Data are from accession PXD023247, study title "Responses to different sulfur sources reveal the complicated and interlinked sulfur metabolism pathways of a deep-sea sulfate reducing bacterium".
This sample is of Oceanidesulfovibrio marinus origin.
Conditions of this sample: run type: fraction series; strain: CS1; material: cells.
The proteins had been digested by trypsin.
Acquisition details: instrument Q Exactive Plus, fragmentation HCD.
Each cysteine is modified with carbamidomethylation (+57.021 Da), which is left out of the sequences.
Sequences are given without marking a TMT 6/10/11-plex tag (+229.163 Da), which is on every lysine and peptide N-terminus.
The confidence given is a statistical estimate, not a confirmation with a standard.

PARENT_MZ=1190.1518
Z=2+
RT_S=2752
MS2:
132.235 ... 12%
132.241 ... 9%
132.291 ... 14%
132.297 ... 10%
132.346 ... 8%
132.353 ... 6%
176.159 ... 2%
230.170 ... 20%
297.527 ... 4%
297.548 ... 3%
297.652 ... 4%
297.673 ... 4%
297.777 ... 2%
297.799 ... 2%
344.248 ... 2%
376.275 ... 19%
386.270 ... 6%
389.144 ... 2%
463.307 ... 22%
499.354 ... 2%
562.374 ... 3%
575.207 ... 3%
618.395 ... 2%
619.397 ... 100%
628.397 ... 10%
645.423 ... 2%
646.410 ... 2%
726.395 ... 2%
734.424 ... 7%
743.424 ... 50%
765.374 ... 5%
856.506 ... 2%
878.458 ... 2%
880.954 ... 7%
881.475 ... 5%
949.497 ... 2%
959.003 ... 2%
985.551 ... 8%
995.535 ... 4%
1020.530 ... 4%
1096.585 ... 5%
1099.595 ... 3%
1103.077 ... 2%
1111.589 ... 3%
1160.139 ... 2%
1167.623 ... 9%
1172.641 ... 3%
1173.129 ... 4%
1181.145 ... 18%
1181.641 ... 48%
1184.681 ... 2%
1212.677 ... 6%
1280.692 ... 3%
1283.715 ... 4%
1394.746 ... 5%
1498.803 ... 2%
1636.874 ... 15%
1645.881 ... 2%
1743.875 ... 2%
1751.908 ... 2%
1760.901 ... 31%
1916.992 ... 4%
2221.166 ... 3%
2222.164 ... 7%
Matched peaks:
230.17	cleaved tag
376.28	y(1)
386.27	b(1)
463.31	y(2)
499.35	b(2)
562.37	y(3)
619.40	y(4)
628.40	b(3)
726.40	b(4)-NH3
734.42	y(5)
743.42	b(4)
856.51	b(5)
880.95	b(13)++
959.00	b(15)++
985.55	b(6)
995.54	y(7)
1096.59	y(8)
1099.60	b(7)
1167.62	y(9)
1181.15	precursor-H2O++
1181.64	precursor-NH3++
1184.68	a(8)
1212.68	b(8)
1280.69	y(10)
1283.72	b(9)
1394.75	y(11)
1498.80	b(11)
1636.87	y(13)
1645.88	b(12)
1743.88	b(13)-NH3
1751.91	y(14)
1760.90	b(13)
1916.99	b(15)
Rank 1: RLEDLENIATNFDGVSK
Chance of being right: 0.99
Close rivals: none
Mods: only the fixed ones | Elemental formula: C98[13C]8H173N25[15N]2O34 | Explained intensity: 76% | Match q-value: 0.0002 | Organism: Oceanidesulfovibrio marinus | Order taken from the database: none